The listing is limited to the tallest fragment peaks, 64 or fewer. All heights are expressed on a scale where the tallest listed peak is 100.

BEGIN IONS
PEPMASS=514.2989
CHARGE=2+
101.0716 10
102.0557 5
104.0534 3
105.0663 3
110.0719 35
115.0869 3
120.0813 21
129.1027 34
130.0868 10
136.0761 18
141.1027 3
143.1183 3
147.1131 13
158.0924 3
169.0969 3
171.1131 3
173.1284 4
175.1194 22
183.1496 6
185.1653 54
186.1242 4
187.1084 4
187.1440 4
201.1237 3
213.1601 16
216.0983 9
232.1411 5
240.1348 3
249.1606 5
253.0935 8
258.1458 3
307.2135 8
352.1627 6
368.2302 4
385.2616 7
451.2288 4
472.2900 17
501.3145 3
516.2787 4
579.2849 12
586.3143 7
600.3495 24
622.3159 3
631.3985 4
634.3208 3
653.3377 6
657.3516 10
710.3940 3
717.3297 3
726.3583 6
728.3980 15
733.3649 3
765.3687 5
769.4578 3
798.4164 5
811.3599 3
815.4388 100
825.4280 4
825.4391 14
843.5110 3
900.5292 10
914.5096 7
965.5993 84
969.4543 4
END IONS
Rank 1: LVSQQSPLR
ID confidence: firm
Modifications: none
Elemental formula: C44H78N14O14
Theoretical neutral mass: 1026.5822 Da
Precursor error: +1.0 ppm
Explained intensity: 38%
Backbone bonds with an ion: 6 of 8
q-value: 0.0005
From protein: Uncharacterized protein (Tb07.21H15.140, Q57XT9)
Stretches of unproven order: S3-Q4, P7-L8
Peaks accounted for: [(101.0716, "imm(Q)"), (158.0924, "y1-NH3"), (175.1194, "y1"), (185.1653, "a2"), (213.1601, "b2"), (368.2302, "y3-NH3"), (385.2616, "y3"), (472.2900, "y4"), (600.3495, "y5"), (710.3940, "y6-H2O"), (798.4164, "y7-NH3"), (815.4388, "y7"), (914.5096, "y8")]

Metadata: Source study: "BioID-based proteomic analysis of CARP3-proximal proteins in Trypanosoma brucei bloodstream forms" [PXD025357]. Sample origin: Trypanosoma brucei. Sample details: material: cells; time: bloodstream form. The peptides come from proteins digested with trypsin. Instrument | Q Exactive. Fragment peaks have been charge-reduced to 1+ wherever their charge could be determined.